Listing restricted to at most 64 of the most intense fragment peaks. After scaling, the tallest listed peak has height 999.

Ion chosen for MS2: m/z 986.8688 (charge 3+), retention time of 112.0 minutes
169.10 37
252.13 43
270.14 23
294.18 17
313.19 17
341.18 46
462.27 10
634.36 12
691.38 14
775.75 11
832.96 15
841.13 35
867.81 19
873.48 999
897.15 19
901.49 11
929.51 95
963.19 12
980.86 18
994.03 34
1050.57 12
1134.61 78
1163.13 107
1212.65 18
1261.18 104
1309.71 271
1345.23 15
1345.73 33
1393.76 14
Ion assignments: 832.96: y14++ | 901.49: y15++ | 994.03: y17++ | 1050.57: y18++ | 1134.61: y20++ | 1163.13: y21++ | 1212.65: y22++ | 1261.18: y23++ | 1309.71: y24++ | 1345.23: y25++ | 897.15: y25+++ | 1393.76: y26++ | 929.51: y26+++ | 963.19: y27+++ | 270.14: b3+ | 341.18: b4+ | 634.36: b7+ | 691.38: b8+ | 252.13: b3-H2O+ | 313.19: a4+ | 980.86: precursor-H2O+++ | 294.18: int. PPV | 462.27: int. PAPPV | 1345.73: y25++ iso1
Suggested sequence: ATPAPPVGPALGQHGVNIVQFTK[+42.0470]EFNAR
Est. probability: 0.30
Competing matches: something else, probability 0.70
Neutral mass: 2957.585 Da

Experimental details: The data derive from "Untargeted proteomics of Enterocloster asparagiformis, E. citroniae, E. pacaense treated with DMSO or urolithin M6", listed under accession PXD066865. For digestion, trypsin was used. Instrument used: Orbitrap Fusion.